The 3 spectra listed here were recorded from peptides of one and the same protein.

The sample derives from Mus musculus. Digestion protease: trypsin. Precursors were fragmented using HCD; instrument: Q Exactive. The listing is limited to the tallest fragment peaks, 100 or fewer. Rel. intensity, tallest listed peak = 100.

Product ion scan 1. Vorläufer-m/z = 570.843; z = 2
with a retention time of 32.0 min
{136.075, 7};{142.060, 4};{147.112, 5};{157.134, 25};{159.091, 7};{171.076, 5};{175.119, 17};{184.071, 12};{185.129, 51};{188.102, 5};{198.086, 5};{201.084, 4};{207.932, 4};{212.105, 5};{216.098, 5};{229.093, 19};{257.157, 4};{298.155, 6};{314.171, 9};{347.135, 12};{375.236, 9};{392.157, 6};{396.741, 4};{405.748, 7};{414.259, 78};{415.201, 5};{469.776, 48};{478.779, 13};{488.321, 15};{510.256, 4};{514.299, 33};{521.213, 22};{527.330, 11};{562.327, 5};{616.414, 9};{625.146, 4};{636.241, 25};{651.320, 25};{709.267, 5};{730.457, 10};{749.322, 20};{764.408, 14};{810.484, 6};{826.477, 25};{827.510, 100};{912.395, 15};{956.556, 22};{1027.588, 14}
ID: IAEPNKLTVR 99%
Annotation:
m/z 175.119: y1
m/z 375.236: y3
m/z 488.321: y4
m/z 616.414: y5
m/z 730.457: y6
m/z 827.510: y7
m/z 414.259: y7++
m/z 956.556: y8
m/z 478.779: y8++
m/z 1027.588: y9
m/z 514.299: y9++
m/z 185.129: b2
m/z 314.171: b3
m/z 810.484: y7-NH3
m/z 405.748: y7-NH3++
m/z 469.776: y8-H2O++
m/z 157.134: a2
m/z 562.327: precursor-NH3++
m/z 212.105: int PN

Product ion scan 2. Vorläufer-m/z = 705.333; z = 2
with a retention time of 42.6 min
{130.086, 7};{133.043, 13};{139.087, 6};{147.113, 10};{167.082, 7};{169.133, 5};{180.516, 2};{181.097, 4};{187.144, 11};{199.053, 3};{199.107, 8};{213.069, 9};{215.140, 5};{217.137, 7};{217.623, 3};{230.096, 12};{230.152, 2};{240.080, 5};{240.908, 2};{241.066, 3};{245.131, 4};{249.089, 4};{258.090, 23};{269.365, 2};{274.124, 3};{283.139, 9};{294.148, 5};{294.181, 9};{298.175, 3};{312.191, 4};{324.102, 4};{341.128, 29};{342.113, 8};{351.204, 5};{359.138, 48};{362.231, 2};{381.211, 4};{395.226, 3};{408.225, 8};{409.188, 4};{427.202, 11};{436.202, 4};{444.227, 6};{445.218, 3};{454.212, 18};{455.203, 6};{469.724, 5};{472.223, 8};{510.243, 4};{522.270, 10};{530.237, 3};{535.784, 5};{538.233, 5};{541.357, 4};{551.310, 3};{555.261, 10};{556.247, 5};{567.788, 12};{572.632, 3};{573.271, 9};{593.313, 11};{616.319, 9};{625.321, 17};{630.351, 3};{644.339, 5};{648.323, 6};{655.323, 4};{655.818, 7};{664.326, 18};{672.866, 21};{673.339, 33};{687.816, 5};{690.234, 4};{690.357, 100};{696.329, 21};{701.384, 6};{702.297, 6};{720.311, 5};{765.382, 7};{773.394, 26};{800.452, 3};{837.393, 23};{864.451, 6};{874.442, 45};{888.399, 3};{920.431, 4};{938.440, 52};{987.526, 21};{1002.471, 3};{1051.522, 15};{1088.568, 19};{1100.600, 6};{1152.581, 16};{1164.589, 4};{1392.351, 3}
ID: C[+57.0215]PTLTM[+15.9949]PANGGFK 99%
Annotation:
m/z 147.113: y1
m/z 294.181: y2
m/z 351.204: y3
m/z 408.225: y4
m/z 522.270: y5
m/z 593.313: y6
m/z 690.357: y7
m/z 837.393: y8
m/z 938.440: y9
m/z 469.724: y9++
m/z 1051.522: y10
m/z 1152.581: y11
m/z 625.321: y12++
m/z 258.090: b2
m/z 359.138: b3
m/z 472.223: b4
m/z 573.271: b5
m/z 720.311: b6
m/z 888.399: b8
m/z 130.086: y1-NH3
m/z 673.339: y7-NH3
m/z 773.394: y8-CH4SO
m/z 874.442: y9-CH4SO
m/z 920.431: y9-H2O
m/z 987.526: y10-CH4SO
m/z 1088.568: y11-CH4SO
m/z 567.788: y11-H2O++
m/z 616.319: y12-H2O++
m/z 240.080: b2-H2O
m/z 341.128: b3-H2O
m/z 454.212: b4-H2O
m/z 555.261: b5-H2O
m/z 702.297: b6-H2O
m/z 133.043: a1
m/z 230.096: a2
m/z 444.227: a4
m/z 696.329: precursor-H2O++
m/z 181.097: int PT-H2O
m/z 187.144: int TL-CO
m/z 199.107: int PT
m/z 215.140: int TL
m/z 249.089: int TM[+15.9949]
m/z 283.139: int PAN
m/z 312.191: int PTL

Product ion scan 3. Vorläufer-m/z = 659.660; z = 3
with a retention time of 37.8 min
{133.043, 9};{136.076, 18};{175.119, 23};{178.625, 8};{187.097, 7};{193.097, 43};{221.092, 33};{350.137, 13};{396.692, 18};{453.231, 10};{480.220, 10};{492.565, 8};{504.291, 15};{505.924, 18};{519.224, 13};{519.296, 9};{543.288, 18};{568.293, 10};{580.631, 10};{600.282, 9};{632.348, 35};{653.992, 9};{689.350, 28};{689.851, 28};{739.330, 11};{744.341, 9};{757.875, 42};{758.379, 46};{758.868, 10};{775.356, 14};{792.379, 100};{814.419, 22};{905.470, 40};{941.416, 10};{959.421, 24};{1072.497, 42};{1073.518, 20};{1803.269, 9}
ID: GYELHGSSQLIC[+57.0215]QSNKR 99%
Annotation:
m/z 175.119: y1
m/z 504.291: y4
m/z 632.348: y5
m/z 792.379: y6
m/z 396.692: y6++
m/z 905.470: y7
m/z 453.231: y7++
m/z 689.350: y12++
m/z 757.875: y13++
m/z 814.419: y14++
m/z 221.092: b2
m/z 350.137: b3
m/z 600.282: b5
m/z 744.341: b7
m/z 959.421: b9
m/z 480.220: b9++
m/z 1072.497: b10
m/z 775.356: y6-NH3
m/z 941.416: b9-H2O
m/z 193.097: a2
m/z 653.992: precursor-NH3+++
m/z 133.043: imm C(cam)
m/z 136.076: imm Y
m/z 689.851: y12++ M+1
m/z 758.379: y13++ M+1

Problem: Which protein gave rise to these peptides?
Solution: Sushi-repeat-containing protein SRPX (Srpx, Q9R0M3).

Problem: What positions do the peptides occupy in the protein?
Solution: GYELHGSSQLICQSNKR (92-108), CPTLTMPANGGFK (120-132), IAEPNKLTVR (191-200).

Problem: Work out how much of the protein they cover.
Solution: 9% coverage, from 40 of 464 residues.